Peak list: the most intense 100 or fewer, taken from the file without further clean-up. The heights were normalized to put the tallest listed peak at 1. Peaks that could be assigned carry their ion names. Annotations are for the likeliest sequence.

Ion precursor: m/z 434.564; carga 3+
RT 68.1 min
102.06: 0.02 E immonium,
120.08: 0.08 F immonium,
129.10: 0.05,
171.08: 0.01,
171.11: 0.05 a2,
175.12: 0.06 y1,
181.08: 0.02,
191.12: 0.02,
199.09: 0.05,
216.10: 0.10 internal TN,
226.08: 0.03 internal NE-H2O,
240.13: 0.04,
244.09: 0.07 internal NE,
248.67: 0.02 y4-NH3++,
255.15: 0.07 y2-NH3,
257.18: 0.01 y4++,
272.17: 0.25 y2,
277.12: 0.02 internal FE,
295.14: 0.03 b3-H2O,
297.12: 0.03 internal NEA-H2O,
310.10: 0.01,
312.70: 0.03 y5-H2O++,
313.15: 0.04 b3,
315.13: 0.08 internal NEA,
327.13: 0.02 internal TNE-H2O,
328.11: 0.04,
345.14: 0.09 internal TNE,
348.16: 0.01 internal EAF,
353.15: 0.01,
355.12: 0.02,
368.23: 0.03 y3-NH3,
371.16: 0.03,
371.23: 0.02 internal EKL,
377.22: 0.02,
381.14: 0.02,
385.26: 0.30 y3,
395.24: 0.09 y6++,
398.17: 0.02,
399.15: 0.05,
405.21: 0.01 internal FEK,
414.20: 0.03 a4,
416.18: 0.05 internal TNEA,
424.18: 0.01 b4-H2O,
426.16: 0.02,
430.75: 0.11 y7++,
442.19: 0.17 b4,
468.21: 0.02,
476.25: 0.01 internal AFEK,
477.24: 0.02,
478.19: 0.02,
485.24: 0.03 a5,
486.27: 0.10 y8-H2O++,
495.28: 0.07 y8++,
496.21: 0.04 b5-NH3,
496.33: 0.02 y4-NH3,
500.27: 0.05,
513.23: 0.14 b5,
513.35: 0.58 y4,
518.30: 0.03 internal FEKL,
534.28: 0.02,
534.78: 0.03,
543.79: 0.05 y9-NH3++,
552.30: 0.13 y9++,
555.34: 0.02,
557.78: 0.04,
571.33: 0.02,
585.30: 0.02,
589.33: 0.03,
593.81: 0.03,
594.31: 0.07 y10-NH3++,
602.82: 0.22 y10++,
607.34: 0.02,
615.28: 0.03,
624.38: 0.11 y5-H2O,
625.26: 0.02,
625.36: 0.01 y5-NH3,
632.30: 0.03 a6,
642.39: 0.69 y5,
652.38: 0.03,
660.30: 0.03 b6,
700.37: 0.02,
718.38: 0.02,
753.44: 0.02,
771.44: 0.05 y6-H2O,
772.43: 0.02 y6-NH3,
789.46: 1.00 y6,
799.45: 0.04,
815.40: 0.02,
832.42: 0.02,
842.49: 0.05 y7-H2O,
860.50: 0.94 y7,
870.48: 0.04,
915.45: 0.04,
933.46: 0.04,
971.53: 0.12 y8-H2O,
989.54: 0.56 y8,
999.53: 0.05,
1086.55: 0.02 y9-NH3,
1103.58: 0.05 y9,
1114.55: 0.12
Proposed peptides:
  PTNEAFEKLPR, 90%
Modified residues: none
Elemental formula: C58H92N16O18
Calculated monoisotopic mass: 1300.6776 Da
Intensity explained: 85%
Bond coverage: 10 of 10
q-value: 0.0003
Stretches of unproven order: none

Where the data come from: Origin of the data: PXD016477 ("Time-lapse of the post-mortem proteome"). The sample derives from Mus musculus. This study follows the proteome of the mouse mandible (dentary) through post-mortem time to see which cellular pathways persist or change after death. Dentaries from adult male mice kept at 21 °C after death were collected at 1, 3, 6, 24, 96, 168 and 720 h post-mortem, with three or four dentaries per time point, and compared by label-free spectral counting. Dentaries cleaned, crushed, HCl-demineralised; pellet resuspended in ammonium bicarbonate/DTT/urea, trypsin digested; nano-LC C18 120 min gradient on Q Exactive, DDA top-10, label-free spectral counting. Recorded for this sample: strain: CBB6F1; material: mandible (dentary); genotype: wild type; treatment: post-mortem at 21 °C; time: 24 h post-mortem. The protease here was trypsin. These spectra were measured on Q Exactive.